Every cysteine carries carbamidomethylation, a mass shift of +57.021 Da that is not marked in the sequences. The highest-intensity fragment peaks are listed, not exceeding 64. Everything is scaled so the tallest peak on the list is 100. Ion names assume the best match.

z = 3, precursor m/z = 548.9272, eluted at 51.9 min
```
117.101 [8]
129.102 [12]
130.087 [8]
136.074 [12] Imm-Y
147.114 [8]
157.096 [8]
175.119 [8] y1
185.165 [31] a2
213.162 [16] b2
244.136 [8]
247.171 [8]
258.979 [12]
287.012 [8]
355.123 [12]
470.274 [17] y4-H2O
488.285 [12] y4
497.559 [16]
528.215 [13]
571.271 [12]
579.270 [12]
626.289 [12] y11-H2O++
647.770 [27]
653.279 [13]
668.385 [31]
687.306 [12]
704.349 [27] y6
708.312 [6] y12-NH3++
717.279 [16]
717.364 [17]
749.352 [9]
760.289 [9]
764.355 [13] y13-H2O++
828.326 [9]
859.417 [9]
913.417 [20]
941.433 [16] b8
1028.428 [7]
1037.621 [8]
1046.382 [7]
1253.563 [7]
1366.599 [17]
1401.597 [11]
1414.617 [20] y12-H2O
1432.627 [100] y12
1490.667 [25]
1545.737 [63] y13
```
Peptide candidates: {"VLYEIEGVSEELAR and a calcium ion in place of two protons (+37.947 Da), position not fixed by the fragments": "possible"}
Neutral mass: 1643.760 Da

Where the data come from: Enzymatic digestion was performed using trypsin. Mass spectrometer: Orbitrap Fusion.